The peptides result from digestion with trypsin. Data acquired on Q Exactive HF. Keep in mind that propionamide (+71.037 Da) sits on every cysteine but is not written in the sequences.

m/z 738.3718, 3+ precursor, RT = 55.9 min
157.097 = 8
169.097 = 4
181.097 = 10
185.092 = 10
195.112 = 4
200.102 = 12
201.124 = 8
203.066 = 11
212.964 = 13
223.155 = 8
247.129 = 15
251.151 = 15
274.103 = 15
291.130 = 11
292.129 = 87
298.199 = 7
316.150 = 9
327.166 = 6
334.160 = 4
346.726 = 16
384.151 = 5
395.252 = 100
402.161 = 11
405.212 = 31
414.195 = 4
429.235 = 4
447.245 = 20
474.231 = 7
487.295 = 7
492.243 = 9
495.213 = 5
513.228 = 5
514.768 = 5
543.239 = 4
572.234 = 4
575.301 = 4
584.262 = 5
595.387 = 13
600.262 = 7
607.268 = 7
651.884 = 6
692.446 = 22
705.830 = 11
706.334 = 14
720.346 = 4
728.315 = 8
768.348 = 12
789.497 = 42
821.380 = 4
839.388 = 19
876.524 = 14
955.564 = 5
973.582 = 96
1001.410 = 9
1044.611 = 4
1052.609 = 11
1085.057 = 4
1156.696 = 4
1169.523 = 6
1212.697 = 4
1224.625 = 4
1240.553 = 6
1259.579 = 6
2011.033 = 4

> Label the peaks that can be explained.
- y5, 595.387
- y5++, 298.199
- y6, 692.446
- y6++, 346.726
- y7, 789.497
- y7++, 395.252
- y8, 876.524
- y9, 973.582
- y9++, 487.295
- y10, 1044.611
- y12, 1212.697
- y21, 2011.033
- b2, 203.066
- b3, 274.103
- b4, 402.161
- b8, 728.315
- b11, 1001.410
- b13, 1169.523
- b14, 1240.553
- y9-H2O, 955.564
- b4-H2O, 384.151
- PS-CO internal, 157.097
- PA internal, 169.097
- PS internal, 185.092
- PP internal, 195.112
- AQ internal, 200.102
- PSAA internal, 327.166
- PSAAS internal, 414.195
- PSAASE internal, 543.239

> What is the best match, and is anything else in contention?
SDAQPSAASEGPAAPSPPPPLLR
Certainty: high